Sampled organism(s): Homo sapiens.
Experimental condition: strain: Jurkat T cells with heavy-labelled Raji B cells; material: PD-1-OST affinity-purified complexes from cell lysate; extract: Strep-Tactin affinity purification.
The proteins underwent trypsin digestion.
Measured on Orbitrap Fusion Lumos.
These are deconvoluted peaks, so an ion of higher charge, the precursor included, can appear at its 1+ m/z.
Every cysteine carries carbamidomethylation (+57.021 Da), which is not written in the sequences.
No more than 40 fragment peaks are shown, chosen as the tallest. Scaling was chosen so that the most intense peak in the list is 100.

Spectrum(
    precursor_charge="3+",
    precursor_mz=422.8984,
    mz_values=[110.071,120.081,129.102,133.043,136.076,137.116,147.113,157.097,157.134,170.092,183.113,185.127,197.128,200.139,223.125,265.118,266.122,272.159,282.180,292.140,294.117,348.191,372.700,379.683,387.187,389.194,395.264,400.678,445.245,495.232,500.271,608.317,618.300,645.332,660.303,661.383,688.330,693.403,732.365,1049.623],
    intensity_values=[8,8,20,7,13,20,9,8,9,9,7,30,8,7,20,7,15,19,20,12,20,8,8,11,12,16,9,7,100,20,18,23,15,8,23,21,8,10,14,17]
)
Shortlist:
1. LK(+8)VTEGGEPYR(+10) - 0.99
Modified residues: a heavy SILAC label on K2 and a heavy SILAC label on R11
Chemical formula: C43[13C]12H89N9[15N]6O18
Precursor error: -0.1 ppm
Intensity explained: 33%
Bonds covered: 5 of 10
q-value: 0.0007
Protein: Neutral alpha-glucosidase AB (GANAB, Q14697)
Location: 268-278
Organism: Homo sapiens
Fragment ions: 445.25 y3, 185.13 y1, 223.13 y3^2+, 136.08 Y immonium, 387.19 int. VTEG, 693.40 b7, 688.33 y6, 348.19 y2, 400.68 y7-NH3^2+